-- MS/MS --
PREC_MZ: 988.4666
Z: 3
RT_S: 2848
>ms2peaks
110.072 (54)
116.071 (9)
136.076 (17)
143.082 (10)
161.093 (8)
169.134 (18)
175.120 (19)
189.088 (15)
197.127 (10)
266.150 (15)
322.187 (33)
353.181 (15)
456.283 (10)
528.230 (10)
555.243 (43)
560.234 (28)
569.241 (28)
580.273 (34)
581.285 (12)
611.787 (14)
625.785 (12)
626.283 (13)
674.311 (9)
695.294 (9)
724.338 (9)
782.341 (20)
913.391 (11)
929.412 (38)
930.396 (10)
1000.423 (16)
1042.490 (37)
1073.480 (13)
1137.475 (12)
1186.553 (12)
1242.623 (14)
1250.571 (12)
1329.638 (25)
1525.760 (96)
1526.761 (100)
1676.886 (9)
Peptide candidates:
- STPPASYSM(+15.99)YSHLPVSSLLFSDEEFR, 85%
Modified residues: oxidation on M9; Formula: C133H195N31O44S; Theoretical neutral mass: 2962.3695 Da; Precursor mass error: +2.9 ppm; Explained intensity: 66%; Backbone bonds with an ion: 11 of 25; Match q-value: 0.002; Protein: B-cell lymphoma 6 protein (BCL6, P41182); Species: Homo sapiens; Measured neutral mass: 2962.378 Da; Peptide ends: one end was not made by the enzyme
Ion assignments:
1526.76	y13 isotope
1525.76	y13
110.07	immonium H
929.41	y7
1042.49	y8
580.27	y4
322.19	y2
1329.64	y11
782.34	y6
175.12	y1
169.13	int PV-CO
136.08	immonium Y
353.18	int PPAS
266.15	int PPA
189.09	b2
1242.62	y10
197.13	int PV
695.29	y5
161.09	a2

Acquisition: Sample organism: Homo sapiens. Experimental condition: material: BCL6 immunocomplex gel band; extract: BCL6 immunoprecipitation, in-gel trypsin digest; treatment: bait: BCL6. Digestion: trypsin. Acquired on Orbitrap Fusion Lumos with HCD.